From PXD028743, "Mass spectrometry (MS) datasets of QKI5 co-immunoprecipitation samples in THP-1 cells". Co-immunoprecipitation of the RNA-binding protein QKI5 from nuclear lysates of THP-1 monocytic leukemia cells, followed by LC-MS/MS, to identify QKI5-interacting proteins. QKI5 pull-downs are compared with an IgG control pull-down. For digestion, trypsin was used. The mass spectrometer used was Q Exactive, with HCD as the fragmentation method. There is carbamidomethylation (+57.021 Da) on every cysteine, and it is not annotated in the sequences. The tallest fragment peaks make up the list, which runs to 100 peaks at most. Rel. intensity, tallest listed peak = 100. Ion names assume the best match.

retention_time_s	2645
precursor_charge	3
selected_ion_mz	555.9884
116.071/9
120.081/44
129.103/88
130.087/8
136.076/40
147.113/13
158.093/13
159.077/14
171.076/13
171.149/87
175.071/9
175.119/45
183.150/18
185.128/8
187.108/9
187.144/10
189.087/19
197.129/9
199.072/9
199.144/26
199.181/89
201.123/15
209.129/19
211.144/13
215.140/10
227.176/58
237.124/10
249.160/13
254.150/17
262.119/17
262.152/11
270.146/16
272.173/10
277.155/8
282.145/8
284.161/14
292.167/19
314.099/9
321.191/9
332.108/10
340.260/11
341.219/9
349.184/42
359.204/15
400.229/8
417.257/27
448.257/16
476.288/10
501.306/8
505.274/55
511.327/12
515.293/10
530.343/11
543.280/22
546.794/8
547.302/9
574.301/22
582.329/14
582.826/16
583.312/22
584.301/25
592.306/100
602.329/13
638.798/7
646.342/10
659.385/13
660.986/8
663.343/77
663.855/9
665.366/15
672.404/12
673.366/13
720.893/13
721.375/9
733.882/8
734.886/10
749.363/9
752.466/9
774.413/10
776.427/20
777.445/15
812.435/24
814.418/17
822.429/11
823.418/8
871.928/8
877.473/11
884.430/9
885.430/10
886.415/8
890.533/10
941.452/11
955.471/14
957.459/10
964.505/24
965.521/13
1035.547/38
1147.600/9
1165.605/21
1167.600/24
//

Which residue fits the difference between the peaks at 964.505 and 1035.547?
A difference of 71.042 is observed; it matches alanine (A), residue mass 71.037.

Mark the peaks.
136.076 (immonium Y), 158.093 (y1-NH3), 175.119 (y1), 199.181 (a2), 227.176 (b2), 262.152 (y2), 340.260 (b3), 349.184 (y3), 448.257 (y4), 476.288 (internal-IYKA), 505.274 (y5), 574.301 (y6-H2O), 582.329 (y12^2), 582.826 (y12^2 iso1), 592.306 (y6), 663.343 (y7), 663.855 (y13^2), 776.427 (y8), 877.473 (y9), 890.533 (b8), 964.505 (y10), 1035.547 (y11)

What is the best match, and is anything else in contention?
LLIYKASTLASGVSSR
ID confidence: secure, 99%

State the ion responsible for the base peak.
Assignment for m/z 592.306: y6, i.e. the last 6 residues (SGVSSR), charge 1+.